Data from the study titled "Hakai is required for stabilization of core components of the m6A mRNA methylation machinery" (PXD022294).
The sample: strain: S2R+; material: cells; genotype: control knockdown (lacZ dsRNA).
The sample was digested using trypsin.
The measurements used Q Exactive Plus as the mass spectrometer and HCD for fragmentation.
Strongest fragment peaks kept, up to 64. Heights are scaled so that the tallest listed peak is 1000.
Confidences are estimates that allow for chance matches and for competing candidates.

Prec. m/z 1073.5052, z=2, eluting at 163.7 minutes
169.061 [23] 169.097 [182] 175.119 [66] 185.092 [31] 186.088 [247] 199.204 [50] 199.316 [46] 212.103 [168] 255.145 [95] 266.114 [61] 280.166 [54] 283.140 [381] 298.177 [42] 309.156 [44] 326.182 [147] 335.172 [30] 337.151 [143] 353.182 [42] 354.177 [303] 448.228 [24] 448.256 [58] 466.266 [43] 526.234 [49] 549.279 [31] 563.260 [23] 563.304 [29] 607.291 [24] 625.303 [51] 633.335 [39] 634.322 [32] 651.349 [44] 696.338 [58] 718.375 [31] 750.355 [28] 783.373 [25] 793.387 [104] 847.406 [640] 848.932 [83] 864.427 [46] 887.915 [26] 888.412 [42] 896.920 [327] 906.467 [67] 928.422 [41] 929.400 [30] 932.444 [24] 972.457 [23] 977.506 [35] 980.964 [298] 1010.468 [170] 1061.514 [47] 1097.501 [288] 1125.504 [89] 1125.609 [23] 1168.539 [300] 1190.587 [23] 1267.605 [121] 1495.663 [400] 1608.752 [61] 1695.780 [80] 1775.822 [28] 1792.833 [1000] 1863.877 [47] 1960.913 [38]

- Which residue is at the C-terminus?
  Arginine, R.

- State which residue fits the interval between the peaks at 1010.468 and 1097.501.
  That is a gap of 87.033, so it matches serine (S) (residue mass 87.032).

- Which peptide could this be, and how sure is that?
  1. ANPAPSIC[+125.0477]VASYPSNTSWR	99%

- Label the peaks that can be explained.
  175.119 → y1
448.228 → y3
549.279 → y4
750.355 → y6
847.406 → y7
1010.468 → y8
1097.501 → y9
1168.539 → y10
1267.605 → y11
1495.663 → y12
1608.752 → y13
1695.780 → y14
1792.833 → y15
896.920 → y15^2
1863.877 → y16
932.444 → y16^2
1960.913 → y17
980.964 → y17^2
186.088 → b2
283.140 → b3
354.177 → b4
651.349 → b7
625.303 → y11-H2O^2
1775.822 → y15-NH3
887.915 → y15-H2O^2
888.412 → y15-NH3^2
972.457 → y17-NH3^2
169.061 → b2-NH3
266.114 → b3-NH3
337.151 → b4-NH3
633.335 → b7-H2O
634.322 → b7-NH3
255.145 → a3
326.182 → a4
169.097 → int(PA)
185.092 → int(PS)
212.103 → int(NP)
280.166 → int(PSI-H2O)
298.177 → int(PSI)
353.182 → int(PAPS)
466.266 → int(PAPSI)
526.234 → int(PSIC[+125.0477])
696.338 → int(PSIC[+125.0477]VA)

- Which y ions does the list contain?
  y1, y3, y4, y6, y7, y8, y9, y10, y11, y12, y13, y14, y15, y16 and y17.